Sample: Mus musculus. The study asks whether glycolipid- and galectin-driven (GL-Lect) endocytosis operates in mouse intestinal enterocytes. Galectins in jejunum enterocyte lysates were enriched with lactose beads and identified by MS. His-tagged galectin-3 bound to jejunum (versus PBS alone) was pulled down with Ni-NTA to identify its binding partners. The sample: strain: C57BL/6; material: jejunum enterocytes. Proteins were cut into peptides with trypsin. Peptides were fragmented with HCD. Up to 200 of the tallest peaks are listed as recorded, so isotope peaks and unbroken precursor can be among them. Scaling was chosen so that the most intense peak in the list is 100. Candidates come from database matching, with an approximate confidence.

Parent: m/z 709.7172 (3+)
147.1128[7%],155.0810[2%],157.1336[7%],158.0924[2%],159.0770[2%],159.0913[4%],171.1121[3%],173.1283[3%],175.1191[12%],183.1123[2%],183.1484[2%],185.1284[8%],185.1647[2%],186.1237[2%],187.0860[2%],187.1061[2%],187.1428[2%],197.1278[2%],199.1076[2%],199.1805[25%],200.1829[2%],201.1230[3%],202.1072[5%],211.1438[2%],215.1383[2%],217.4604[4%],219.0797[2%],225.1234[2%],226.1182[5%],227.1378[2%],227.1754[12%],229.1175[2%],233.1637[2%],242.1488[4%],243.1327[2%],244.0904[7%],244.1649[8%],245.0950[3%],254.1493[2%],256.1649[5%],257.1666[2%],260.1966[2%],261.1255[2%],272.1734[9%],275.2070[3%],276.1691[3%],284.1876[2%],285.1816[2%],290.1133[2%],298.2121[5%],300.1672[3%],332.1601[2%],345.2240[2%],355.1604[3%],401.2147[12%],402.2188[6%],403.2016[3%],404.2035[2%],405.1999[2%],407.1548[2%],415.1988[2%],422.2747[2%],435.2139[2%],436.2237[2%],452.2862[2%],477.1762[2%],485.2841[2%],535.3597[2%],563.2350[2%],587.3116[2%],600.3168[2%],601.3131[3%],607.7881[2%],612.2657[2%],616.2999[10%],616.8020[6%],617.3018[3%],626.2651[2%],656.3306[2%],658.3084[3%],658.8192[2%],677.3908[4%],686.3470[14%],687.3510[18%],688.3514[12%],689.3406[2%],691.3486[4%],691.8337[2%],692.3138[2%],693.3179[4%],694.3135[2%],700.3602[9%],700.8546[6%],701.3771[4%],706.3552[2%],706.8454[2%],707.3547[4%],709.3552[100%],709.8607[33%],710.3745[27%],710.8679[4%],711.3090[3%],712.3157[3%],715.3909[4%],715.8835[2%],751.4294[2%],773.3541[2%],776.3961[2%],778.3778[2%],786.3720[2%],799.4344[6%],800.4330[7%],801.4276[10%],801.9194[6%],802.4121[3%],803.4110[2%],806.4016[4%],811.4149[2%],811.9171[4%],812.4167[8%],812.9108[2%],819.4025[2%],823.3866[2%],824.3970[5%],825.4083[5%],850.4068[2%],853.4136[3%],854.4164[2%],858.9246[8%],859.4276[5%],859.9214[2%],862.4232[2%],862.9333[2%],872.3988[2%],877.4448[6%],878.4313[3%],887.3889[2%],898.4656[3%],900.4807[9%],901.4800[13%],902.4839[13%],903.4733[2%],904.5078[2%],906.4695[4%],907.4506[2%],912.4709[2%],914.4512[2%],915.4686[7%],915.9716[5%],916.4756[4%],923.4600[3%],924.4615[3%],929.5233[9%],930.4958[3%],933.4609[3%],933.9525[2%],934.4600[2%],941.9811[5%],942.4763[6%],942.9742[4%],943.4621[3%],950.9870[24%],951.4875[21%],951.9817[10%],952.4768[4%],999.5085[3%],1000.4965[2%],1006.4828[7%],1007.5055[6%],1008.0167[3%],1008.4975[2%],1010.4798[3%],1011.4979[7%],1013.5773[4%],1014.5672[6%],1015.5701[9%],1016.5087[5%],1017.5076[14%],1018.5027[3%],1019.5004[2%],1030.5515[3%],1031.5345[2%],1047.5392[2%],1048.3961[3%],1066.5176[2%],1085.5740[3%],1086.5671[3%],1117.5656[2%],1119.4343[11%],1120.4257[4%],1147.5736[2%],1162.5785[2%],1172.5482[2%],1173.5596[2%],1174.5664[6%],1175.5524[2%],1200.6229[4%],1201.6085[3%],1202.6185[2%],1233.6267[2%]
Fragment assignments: y1 +K 147.11, y2 +K 275.21, y3 +F 422.27, y4 +L 535.36, y6 +SE 751.43, y10 1200.62, y12++ +TK 715.39, y15++ +DGD 858.92, y16++ +L 915.47, y17++ +A 950.99, b2 +II 227.18, b3 +A 298.21, y15-NH3++ 850.41, y16-H2O++ 906.47, y17-H2O++ 941.98, a2 199.18, a2 isotope 200.18, y15++ isotope 859.43, y15++ 2nd isotope 859.92, y16++ isotope 915.97, y16++ 2nd isotope 916.48, y17-H2O++ isotope 942.48, y17-H2O++ 2nd isotope 942.97, y17++ isotope 951.49, y17++ 2nd isotope 951.98, y17++ 3rd isotope 952.48
Best match: IIALDGDTKNSTFSELFKK (99%)
Theoretical neutral mass: 2126.1259 Da | Error: +1.8 ppm | Measured neutral mass: 2126.130 Da | Residues whose order the peaks leave open: D5-D7, T8-K9, N10-F13, S14-E15
Likely interfering peptide: LAAM[Oxidation]LTLPEDVAR [z=2] - y1 175.12, b2 185.13, b3 256.16, y3 345.22, b4 403.20, y6 686.35, y7 799.43, y8 900.48